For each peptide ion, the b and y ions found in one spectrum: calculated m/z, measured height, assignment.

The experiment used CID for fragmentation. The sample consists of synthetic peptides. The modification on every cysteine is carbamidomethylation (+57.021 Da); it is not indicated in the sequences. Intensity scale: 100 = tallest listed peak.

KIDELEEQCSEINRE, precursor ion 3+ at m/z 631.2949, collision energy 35
242.186 9 b2
243.632 2 b4(2+)
300.174 2 b5(2+)
304.162 11 y2
357.213 9 b3
374.185 11 y6(2+)
418.204 59 y3
429.216 6 b7(2+)
454.201 25 y7(2+)
486.256 16 b4
493.245 27 b8(2+)
518.230 20 y8(2+)
531.289 100 y4
573.261 72 b9(2+)
582.751 52 y9(2+)
599.340 47 b5
616.777 36 b10(2+)
647.272 11 y10(2+)
660.331 33 y5
681.298 73 b11(2+)
703.814 11 y11(2+)
728.383 41 b6
737.840 48 b12(2+)
747.363 59 y6
768.336 11 y12(2+)
794.862 19 b13(2+)
825.849 8 y13(2+)
857.425 27 b7
872.912 94 b14(2+)
882.391 67 y14(2+)
907.394 25 y7
985.484 22 b8
1035.452 3 y8
1145.514 5 b9
1232.546 3 b10

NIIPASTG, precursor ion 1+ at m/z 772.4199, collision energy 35
264.119 1 y3
341.218 4 b3
432.209 100 y5
509.308 4 b5
545.293 10 y6
596.340 7 b6
697.388 14 b7

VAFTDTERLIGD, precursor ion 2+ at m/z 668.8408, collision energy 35
191.066 2 y2
304.150 7 y3
318.181 3 b3
417.234 3 y4
419.229 4 b4
460.727 14 b8(2+)
510.254 6 y9(2+)
517.269 100 b9(2+)
534.256 7 b5
573.336 72 y5
583.788 22 y10(2+)
602.322 42 b11(2+)
619.307 6 y11(2+)
635.304 4 b6
702.378 5 y6
764.346 3 b7
803.426 11 y7
918.453 12 y8
920.447 14 b8
1019.500 14 y9
1033.531 91 b9
1146.615 25 b10
1166.569 7 y10

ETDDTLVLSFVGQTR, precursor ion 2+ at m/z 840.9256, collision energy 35
276.167 7 y2
404.225 14 y3
461.151 64 b4
560.315 36 y5
562.199 4 b5
610.854 2 y11(2+)
675.283 17 b6
707.383 49 y6
725.880 3 y13(2+)
774.352 39 b7
776.404 7 y14(2+)
794.416 100 y7
887.436 36 b8
907.500 99 y8
974.468 20 b9
1006.568 45 y9
1119.652 12 y10
1121.536 12 b10
1220.604 40 b11
1277.626 12 b12
1335.727 1 y12
1405.685 11 b13
1450.754 2 y13
1506.732 5 b14

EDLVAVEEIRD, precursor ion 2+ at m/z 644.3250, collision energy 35
245.077 7 b2
290.146 16 y2
358.161 18 b3
403.230 14 y3
457.229 22 b4
465.748 2 y8(2+)
522.290 6 y9(2+)
528.266 34 b5
532.273 24 y4
577.806 57 b10(2+)
627.335 38 b6
661.315 74 y5
756.377 12 b7
760.384 49 y6
831.421 100 y7
885.420 8 b8
930.489 21 y8
998.504 14 b9
1043.573 4 y9

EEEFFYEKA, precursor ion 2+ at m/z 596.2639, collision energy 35
218.150 15 y2
259.092 3 b2
329.166 7 y5(2+)
347.193 23 y3
388.135 4 b3
467.221 6 y7(2+)
510.256 100 y4
531.743 5 y8(2+)
535.203 5 b4
551.740 35 b8(2+)
657.324 68 y5
682.272 5 b5
804.393 23 y6
845.335 4 b6
933.435 10 y7
974.378 12 b7

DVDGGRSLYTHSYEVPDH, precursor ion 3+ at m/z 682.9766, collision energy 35
215.103 3 b2
271.104 6 y2
298.637 6 y5(2+)
300.640 3 b6(2+)
330.130 4 b3
344.156 1 b7(2+)
368.156 37 y3
380.169 3 y6(2+)
387.151 3 b4
400.698 3 b8(2+)
423.685 4 y7(2+)
444.173 3 b5
467.225 15 y4
482.230 5 b9(2+)
492.215 14 y8(2+)
532.754 3 b10(2+)
542.738 12 y9(2+)
596.267 15 y5
600.274 8 b6
601.283 38 b11(2+)
624.270 24 y10(2+)
644.799 90 b12(2+)
724.328 5 y12(2+)
726.331 15 b13(2+)
759.331 31 y6
790.852 82 b14(2+)
800.390 10 b8
802.379 4 y13(2+)
830.889 4 y14(2+)
840.387 100 b15(2+)
846.363 45 y7
859.400 29 y15(2+)
888.913 14 b16(2+)
916.914 17 y16(2+)
946.427 91 b17(2+)
963.453 27 b9
966.448 8 y17(2+)
983.422 10 y8
1064.501 31 b10
1084.469 3 y9
1201.560 4 b11
1288.592 1 b12

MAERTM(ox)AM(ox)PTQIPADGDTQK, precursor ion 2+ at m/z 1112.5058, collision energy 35
376.219 10 y3
488.229 2 b4
491.246 3 y4
548.267 48 y5
663.294 5 y6
697.317 1 b12(2+)
734.332 4 y7
736.312 3 b6
745.844 1 b13(2+)
807.349 4 b7
831.384 100 y8
868.895 3 y16(2+)
944.468 11 y9
946.946 7 y17(2+)
954.384 21 b8
975.424 2 b18(2+)
1011.467 3 y18(2+)
1039.453 6 b19(2+)
1051.437 3 b9
1072.527 4 y10
1152.485 3 b10
1173.575 1 y11
1270.627 19 y12
1280.543 10 b11
1393.627 68 b12
1417.663 2 y13
1488.700 2 y14
1561.717 9 b14
1676.744 42 b15
1736.783 2 y16
1848.792 12 b17
1949.840 1 b18

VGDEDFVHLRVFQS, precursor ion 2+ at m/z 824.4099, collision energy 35
381.177 5 y3
401.167 6 b4
443.748 1 y7(2+)
480.245 5 y4
516.194 7 b5
566.817 4 y9(2+)
584.791 9 b10(2+)
624.330 9 y10(2+)
634.325 14 b11(2+)
636.346 60 y5
663.262 14 b6
688.852 33 y11(2+)
707.859 27 b12(2+)
746.365 29 y12(2+)
749.430 59 y6
762.330 30 b7
771.889 100 b13(2+)
774.876 23 y13(2+)
886.489 86 y7
899.389 33 b8
985.558 49 y8
1012.473 41 b9
1132.626 20 y9
1168.575 10 b10
1247.653 10 y10
1267.643 29 b11
1414.711 12 b12

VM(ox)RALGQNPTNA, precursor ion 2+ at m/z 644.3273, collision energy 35
204.098 3 y2
247.111 1 b2
305.146 2 y3
402.198 46 y4
403.212 11 b3
474.249 12 b4
492.258 5 b9(2+)
516.241 38 y5
521.275 4 y10(2+)
542.782 33 b10(2+)
587.333 40 b5
594.793 6 y11(2+)
599.803 100 b11(2+)
701.321 25 y7
772.413 47 b7
814.405 11 y8
885.442 7 y9
886.456 86 b8
1041.544 7 y10
1084.557 14 b10

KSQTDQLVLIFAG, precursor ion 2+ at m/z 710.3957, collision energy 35
294.145 12 y3
407.229 4 y4
445.241 4 b4
507.285 7 b9(2+)
520.313 8 y5
560.267 3 b5
563.827 20 b10(2+)
619.381 3 y6
637.361 50 b11(2+)
672.880 100 b12(2+)
688.326 3 b6
801.410 3 b7
900.479 17 b8
1013.563 16 b9
1126.647 39 b10